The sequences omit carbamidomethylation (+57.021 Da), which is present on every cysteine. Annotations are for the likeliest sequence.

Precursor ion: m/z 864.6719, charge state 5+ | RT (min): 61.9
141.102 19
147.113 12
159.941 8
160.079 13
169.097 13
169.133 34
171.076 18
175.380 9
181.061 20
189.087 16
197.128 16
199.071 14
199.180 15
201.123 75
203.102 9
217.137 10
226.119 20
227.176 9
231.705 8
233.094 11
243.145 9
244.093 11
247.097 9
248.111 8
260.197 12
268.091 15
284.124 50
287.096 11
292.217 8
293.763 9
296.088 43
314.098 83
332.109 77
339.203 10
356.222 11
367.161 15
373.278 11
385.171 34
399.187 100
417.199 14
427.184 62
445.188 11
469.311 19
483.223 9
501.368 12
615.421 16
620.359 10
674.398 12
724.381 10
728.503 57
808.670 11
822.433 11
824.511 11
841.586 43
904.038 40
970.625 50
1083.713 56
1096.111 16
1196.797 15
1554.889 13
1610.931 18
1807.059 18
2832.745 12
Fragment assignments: 141.102 -> int PA-CO, 147.113 -> y1, 169.097 -> int PA, 169.133 -> int PV-CO, 189.087 -> a2, 197.128 -> int PV, 199.071 -> b2-H2O, 199.180 -> int LL-CO, 203.102 -> int TT, 227.176 -> int LL, 233.094 -> int MT, 243.145 -> int NK, 244.093 -> int DQ, 260.197 -> y2, 284.124 -> int PAD, 287.096 -> int GND, 314.098 -> b3-H2O, 332.109 -> b3, 373.278 -> y3, 385.171 -> int PADT, 417.199 -> a4, 427.184 -> b4-H2O, 445.188 -> b4, 469.311 -> int ILNK, 483.223 -> int PVGND, 501.368 -> y4, 615.421 -> y5, 728.503 -> y6, 841.586 -> y7, 904.038 -> y16^2, 970.625 -> y8, 1083.713 -> y9, 1096.111 -> y20^2, 1196.797 -> y10, 1610.931 -> y14, 1807.059 -> y16
Hits: {"ESDIMTTNGVIHVVDKLLYPADTPVGNDQLLEILNKLIK": "highly likely"}
Monoisotopic mass: 4318.3134 Da
Precursor error: +2.2 ppm
Backbone bonds with an ion: 15 of 38
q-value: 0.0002
Source protein: Periostin (POSTN, Q15063)
Location: 611-649
Neutral mass: 4318.323 Da
Residues whose order the peaks leave open: E1-D3, M5-Y19, P20-T23, P24-V25, G26-Q29

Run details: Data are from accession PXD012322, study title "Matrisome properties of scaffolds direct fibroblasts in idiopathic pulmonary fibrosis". The sample material stems from Homo sapiens. The study compares decellularized lung scaffolds from healthy donors and idiopathic pulmonary fibrosis (IPF) patients for biomechanics and matrisome composition. Healthy primary lung fibroblasts were repopulated onto both scaffold types in heavy SILAC medium and followed for up to 9 days, so newly made (heavy) proteins could be told apart from preexisting scaffold (light) proteins. Digest: trypsin. These are HCD spectra acquired on Q Exactive.